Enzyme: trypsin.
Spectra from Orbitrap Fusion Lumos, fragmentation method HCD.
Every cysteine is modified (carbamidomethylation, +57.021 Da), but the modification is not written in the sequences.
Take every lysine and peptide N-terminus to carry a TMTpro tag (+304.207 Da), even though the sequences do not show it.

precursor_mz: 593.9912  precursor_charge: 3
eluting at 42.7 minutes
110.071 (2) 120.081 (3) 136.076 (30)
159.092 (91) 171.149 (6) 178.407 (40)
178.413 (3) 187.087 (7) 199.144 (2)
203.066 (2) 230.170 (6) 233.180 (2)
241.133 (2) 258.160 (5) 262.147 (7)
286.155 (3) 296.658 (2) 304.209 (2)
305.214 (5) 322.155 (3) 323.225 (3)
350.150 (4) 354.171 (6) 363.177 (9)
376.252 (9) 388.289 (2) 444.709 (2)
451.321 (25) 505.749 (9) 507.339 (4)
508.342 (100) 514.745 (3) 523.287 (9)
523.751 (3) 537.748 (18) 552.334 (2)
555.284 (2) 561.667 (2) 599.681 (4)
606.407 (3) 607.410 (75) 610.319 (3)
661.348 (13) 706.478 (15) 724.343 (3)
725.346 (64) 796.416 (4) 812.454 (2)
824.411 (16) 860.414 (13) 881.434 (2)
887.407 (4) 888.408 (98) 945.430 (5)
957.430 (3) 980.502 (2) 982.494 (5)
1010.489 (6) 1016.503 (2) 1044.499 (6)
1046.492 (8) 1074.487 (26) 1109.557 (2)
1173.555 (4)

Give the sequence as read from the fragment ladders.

The precursor's neutral mass is 1778.952 Da, given m/z 593.9912 and charge 3+.

y ions read from the C-terminal end; the starting point is water plus a proton (19.018):
y1 451.321: +432.303 = K(+304.21)
y2 508.342: +57.021 = G
y3 607.410: +99.068 = V
y4 706.478: +99.068 = V
From the last y ion up to MH+: 1073.48 = unidentified residues

b series, N-terminal end first, starting from the mass of a proton (1.007):
b1 376.252: +375.245 = A with the terminal +304.21
b2 523.287: +147.035 = M(+15.99)
b3 610.319: +87.032 = S
b4 725.346: +115.027 = D
b5 888.408: +163.062 = Y
b6 1074.487: +186.079 = W
b7 1173.555: +99.068 = V
Taking water and the last b ion from MH+ leaves 588.39 = maybe K(+304.21) + R; order not shown

The peptide assignment is AM[Oxidation]SDYWVVGK, for which the calculated mass is 1778.952 Da.

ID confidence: confident
Annotation: 451.321 = y1, 508.342 = y2, 607.410 = y3, 304.209 = y3(2+), 706.478 = y4, 376.252 = b1, 523.287 = b2, 610.319 = b3, 725.346 = b4, 888.408 = b5, 1074.487 = b6, 1173.555 = b7, 661.348 = b4-64, 824.411 = b5-64, 1010.489 = b6-64, 1109.557 = b7-64, 860.414 = a5, 1046.492 = a6, 171.149 = internal VV-28, 199.144 = internal VV, 203.066 = internal SD, 258.160 = internal WV-28, 286.155 = internal WV, 322.155 = internal YW-28, 350.150 = internal YW, 136.076 = Imm-Y, 159.092 = Imm-W, 305.214 = tag ion